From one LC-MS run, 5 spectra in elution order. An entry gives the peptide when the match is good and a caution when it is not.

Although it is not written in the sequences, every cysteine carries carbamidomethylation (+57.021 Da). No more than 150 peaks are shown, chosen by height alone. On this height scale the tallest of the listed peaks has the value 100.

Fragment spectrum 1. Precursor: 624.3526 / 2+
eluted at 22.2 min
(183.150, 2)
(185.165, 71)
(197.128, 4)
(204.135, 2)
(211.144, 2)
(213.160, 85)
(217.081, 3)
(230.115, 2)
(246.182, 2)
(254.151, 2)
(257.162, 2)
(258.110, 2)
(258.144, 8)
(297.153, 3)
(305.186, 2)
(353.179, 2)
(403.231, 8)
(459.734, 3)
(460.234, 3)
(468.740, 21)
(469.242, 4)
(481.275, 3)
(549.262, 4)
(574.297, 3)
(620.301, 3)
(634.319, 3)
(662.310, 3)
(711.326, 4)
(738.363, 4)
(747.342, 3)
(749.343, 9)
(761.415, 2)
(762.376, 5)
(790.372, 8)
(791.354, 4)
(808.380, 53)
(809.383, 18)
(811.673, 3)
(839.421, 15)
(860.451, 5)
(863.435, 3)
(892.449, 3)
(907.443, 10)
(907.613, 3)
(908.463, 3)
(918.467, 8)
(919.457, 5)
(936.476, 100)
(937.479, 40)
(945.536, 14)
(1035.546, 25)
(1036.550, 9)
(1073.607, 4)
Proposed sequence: VLVPTQEAIQK with a sodium ion in place of a proton (+21.982 Da); the site is not settled
Confidence: fairly confident, 90%
Peak labels: 185.165 = a2 | 197.128 = int. VP | 213.160 = b2 | 230.115 = int. TQ | 257.162 = y2-H2O | 258.144 = y2-NH3 | 297.153 = y5-NH3^2 | 459.734 = y8-H2O^2 | 460.234 = y8-NH3^2 | 468.740 = y8^2 | 469.242 = y8^2 isotope | 662.310 = int. PTQE[Cation:Na]AI | 738.363 = y6 | 839.421 = y7 | 860.451 = b8 | 918.467 = y8-H2O | 919.457 = y8-NH3 | 936.476 = y8 | 937.479 = y8 isotope | 1035.546 = y9 | 1036.550 = y9 isotope

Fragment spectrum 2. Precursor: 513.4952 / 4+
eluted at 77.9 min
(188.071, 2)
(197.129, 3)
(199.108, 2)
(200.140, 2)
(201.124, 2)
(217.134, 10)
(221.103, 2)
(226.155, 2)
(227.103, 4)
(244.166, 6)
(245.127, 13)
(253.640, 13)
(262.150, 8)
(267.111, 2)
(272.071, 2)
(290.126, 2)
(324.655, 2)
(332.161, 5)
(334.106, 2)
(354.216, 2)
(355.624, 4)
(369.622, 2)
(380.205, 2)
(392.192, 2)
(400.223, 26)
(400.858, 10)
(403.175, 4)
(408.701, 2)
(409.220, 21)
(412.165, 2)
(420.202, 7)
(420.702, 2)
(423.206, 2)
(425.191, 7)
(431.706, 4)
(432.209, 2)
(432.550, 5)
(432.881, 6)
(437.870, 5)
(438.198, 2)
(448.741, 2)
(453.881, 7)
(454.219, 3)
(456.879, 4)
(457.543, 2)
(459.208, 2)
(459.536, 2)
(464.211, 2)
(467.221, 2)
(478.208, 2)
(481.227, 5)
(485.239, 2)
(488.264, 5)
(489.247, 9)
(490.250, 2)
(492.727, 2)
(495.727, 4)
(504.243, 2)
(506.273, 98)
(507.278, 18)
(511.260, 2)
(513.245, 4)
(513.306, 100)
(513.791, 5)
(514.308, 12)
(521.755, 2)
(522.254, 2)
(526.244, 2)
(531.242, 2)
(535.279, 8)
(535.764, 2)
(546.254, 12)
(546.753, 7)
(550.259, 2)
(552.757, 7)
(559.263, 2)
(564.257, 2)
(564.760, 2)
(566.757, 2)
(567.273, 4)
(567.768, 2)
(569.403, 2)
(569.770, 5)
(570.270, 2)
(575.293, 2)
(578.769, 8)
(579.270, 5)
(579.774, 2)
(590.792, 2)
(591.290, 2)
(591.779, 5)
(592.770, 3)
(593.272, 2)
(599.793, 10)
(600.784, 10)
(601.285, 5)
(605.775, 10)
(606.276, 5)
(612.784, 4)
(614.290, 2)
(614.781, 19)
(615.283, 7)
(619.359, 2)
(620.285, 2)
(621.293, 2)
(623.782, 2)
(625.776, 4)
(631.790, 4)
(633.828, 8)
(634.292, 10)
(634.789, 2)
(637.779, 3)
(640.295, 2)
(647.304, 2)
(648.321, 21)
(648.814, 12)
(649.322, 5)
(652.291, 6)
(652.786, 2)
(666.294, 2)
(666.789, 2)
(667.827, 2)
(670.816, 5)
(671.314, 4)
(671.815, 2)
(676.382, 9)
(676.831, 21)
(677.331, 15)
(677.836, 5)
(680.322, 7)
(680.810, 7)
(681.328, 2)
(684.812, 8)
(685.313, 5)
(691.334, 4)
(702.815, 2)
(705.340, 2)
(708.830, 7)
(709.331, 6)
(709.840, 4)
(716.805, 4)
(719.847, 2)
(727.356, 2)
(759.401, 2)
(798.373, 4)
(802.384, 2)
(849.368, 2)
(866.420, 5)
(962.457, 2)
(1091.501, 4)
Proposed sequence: TGPEAILELEHM[Oxidation]GLPFSR with a calcium ion in place of two protons (+37.947 Da); the site is not settled
Confidence: fairly confident, 90%
Peak labels: 245.127 = y2-NH3 | 253.640 = y4^2 | 262.150 = y2 | 332.161 = int. PFS | 392.192 = y3-NH3 | 409.220 = y3 | 438.198 = b5-H2O | 488.264 = y4-H2O | 489.247 = y4-NH3 | 490.250 = y4-NH3 isotope | 506.273 = y4 | 507.278 = y4 isotope | 605.775 = b11-H2O^2 | 606.276 = b11-H2O^2 isotope | 614.781 = b11^2 | 615.283 = b11^2 isotope | 619.359 = y5 | 676.382 = y6 | 716.805 = b13^2 | 798.373 = y13^2 | 849.368 = b8 | 962.457 = b9 | 1091.501 = b10

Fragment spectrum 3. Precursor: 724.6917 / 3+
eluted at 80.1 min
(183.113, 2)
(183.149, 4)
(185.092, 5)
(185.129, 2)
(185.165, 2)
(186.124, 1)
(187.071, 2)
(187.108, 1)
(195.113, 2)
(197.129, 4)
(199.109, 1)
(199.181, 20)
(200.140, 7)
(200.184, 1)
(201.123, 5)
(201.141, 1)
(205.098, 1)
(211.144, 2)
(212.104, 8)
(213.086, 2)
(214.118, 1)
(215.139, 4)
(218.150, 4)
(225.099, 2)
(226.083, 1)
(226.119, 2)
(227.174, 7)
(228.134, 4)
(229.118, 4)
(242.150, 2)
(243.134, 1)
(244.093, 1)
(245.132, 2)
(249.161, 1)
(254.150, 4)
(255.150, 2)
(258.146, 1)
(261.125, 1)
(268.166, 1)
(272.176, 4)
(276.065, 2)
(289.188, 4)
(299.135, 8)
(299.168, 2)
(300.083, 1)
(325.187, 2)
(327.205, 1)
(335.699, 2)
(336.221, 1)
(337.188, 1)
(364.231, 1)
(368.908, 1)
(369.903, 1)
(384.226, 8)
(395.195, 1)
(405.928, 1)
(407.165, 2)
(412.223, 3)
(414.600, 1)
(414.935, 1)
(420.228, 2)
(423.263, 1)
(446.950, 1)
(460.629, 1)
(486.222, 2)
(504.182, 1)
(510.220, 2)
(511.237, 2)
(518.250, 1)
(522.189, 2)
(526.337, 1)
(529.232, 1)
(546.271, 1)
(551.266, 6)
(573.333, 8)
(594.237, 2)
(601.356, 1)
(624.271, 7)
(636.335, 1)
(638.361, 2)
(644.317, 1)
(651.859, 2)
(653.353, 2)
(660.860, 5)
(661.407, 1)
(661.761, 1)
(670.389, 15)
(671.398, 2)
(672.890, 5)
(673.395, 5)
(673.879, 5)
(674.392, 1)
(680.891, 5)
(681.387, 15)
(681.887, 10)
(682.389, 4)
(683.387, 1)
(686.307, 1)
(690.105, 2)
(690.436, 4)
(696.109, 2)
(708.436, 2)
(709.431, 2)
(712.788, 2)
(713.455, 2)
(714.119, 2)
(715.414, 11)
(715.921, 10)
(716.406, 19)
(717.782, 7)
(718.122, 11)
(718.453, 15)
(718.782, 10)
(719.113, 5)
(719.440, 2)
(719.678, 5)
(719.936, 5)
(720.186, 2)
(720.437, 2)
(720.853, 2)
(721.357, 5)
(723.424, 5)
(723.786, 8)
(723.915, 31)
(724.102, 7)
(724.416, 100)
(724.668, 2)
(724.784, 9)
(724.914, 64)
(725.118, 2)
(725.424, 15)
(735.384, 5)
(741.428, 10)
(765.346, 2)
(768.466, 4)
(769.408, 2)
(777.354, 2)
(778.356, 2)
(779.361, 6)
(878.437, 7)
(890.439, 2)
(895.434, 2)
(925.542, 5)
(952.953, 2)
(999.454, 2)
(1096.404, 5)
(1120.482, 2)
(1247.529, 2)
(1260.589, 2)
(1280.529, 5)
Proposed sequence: GPLDHDGFSAVEAIAPGVIER + a sodium ion in place of a proton (+21.982 Da) (site open)
Confidence: tentative, 40%
Peak labels: 268.166 = b3 | 335.699 = y6^2 | 573.333 = y5 | 624.271 = b12^2 | 653.353 = y6-NH3 | 670.389 = y6 | 671.398 = y6 isotope | 741.428 = y7 | 769.408 = y15^2 | 878.437 = b18^2 | 895.434 = y17^2 | 925.542 = y9 | 952.953 = y18^2 | 1247.529 = b12

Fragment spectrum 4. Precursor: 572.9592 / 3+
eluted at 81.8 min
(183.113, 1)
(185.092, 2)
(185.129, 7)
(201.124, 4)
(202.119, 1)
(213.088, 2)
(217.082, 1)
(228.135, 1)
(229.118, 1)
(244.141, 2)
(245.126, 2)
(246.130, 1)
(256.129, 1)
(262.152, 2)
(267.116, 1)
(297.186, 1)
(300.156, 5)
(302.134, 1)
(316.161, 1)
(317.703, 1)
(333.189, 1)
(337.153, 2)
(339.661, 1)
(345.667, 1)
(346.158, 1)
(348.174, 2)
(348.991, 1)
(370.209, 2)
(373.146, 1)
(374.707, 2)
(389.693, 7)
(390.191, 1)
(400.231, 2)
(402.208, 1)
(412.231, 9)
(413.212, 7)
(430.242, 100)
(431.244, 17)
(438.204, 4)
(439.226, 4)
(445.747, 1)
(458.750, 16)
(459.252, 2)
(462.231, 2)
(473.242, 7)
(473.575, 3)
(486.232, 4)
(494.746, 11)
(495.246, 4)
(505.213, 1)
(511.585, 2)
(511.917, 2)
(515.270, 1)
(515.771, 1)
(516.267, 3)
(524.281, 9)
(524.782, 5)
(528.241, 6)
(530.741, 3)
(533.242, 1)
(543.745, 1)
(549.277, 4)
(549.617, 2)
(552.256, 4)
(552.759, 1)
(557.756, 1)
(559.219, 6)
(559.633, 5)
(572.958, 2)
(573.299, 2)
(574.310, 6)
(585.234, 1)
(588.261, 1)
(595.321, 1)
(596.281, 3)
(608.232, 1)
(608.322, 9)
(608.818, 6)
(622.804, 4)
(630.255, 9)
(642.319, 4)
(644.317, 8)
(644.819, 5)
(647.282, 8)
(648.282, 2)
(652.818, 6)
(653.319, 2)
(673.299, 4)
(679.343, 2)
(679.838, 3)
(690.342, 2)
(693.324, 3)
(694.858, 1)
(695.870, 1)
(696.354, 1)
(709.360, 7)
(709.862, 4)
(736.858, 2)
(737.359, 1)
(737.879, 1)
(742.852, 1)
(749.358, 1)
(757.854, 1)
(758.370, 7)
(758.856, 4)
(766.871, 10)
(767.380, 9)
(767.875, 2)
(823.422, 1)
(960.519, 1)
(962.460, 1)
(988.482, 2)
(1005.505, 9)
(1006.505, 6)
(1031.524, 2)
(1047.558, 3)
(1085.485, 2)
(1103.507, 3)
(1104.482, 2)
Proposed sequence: no confident match

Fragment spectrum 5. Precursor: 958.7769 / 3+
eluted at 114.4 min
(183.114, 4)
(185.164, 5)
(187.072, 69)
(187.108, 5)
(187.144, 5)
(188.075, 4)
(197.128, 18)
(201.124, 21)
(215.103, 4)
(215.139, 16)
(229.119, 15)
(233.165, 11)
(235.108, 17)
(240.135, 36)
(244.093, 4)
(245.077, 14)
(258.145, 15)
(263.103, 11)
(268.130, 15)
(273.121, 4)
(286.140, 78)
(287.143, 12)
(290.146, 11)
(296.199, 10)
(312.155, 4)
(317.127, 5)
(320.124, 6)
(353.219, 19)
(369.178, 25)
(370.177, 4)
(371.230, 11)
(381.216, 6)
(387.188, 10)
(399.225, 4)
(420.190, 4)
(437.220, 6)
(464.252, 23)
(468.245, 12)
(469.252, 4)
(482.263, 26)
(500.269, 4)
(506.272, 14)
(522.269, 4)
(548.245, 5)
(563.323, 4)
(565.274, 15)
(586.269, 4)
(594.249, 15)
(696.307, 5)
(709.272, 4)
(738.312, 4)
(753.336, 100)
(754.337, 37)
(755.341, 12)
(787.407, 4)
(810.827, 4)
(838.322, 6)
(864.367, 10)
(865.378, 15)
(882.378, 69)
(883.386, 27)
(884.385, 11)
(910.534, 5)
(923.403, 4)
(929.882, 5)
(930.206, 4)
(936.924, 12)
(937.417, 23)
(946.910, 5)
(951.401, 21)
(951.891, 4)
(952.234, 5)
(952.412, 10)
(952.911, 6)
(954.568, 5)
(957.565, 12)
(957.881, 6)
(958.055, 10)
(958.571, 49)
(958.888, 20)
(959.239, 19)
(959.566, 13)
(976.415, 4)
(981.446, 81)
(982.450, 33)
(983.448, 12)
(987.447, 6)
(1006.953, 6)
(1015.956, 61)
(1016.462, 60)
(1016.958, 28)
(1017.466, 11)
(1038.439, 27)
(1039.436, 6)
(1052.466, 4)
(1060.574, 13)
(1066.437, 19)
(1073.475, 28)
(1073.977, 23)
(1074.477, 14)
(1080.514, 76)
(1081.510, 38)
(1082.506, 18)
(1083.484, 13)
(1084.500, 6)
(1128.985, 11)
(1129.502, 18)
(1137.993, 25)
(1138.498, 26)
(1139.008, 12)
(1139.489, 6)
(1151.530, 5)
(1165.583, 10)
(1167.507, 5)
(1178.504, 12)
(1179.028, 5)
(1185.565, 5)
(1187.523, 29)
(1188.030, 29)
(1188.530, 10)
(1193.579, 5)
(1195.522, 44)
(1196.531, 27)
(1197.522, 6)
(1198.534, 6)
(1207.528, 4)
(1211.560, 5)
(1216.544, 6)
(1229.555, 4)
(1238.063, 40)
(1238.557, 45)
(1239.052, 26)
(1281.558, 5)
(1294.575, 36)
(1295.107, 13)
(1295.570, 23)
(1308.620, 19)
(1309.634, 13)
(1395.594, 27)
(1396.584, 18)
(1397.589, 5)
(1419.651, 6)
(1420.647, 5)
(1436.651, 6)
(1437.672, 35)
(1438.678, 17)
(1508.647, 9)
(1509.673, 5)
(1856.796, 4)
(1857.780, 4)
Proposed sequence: EGVITVEDGTGLEDELDVVEGMQFDR, carrying a sodium ion in place of a proton (+21.982 Da) at an undetermined site
Confidence: fairly confident, 90%
Peak labels: 183.114 = int. TV-H2O | 187.072 = b2 | 187.108 = int. DV-CO | 187.144 = int. IT-CO | 188.075 = b2 isotope | 197.128 = int. IT-H2O | 201.124 = int. TV | 215.103 = int. DV | 215.139 = int. IT | 229.119 = int. LD | 235.108 = int. FD-CO | 245.077 = int. ED | 258.145 = a3 | 263.103 = int. FD | 268.130 = b3-H2O | 273.121 = y2-NH3 | 286.140 = b3 | 287.143 = b3 isotope | 290.146 = y2 | 317.127 = int. GMQ | 371.230 = a4 | 381.216 = b4-H2O | 399.225 = b4 | 420.190 = y3-NH3 | 437.220 = y3 | 482.263 = b5-H2O | 500.269 = b5 | 548.245 = y4-NH3 | 565.274 = y4 | 696.307 = y5 | 753.336 = y6 | 754.337 = y6 isotope | 755.341 = y6 2nd isotope | 864.367 = y7-H2O | 882.378 = y7 | 883.386 = y7 isotope | 884.385 = y7 2nd isotope | 981.446 = y8 | 982.450 = y8 isotope | 983.448 = y8 2nd isotope | 1080.514 = y9 | 1081.510 = y9 isotope | 1082.506 = y9 2nd isotope | 1178.504 = y10-NH3 | 1179.028 = y21-H2O^2 | 1193.579 = b12 | 1229.555 = y22-H2O^2 | 1308.620 = y11 | 1309.634 = y11 isotope | 1437.672 = y12 | 1438.678 = y12 isotope

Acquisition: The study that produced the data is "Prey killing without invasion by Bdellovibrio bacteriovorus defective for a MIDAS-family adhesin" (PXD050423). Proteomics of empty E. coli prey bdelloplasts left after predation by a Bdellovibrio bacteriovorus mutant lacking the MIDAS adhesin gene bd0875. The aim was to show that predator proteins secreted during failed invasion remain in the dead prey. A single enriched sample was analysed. The sample: organism: Escherichia coli prey with Bdellovibrio bacteriovorus predator; strain: B. bacteriovorus HD100 Δbd0875 on E. coli S17-1; material: empty bdelloplasts enriched by Percoll gradient; genotype: predator deletion of bd0875 (MIDAS adhesin). Digested with trypsin. Fragmentation by HCD; spectra measured on Q Exactive.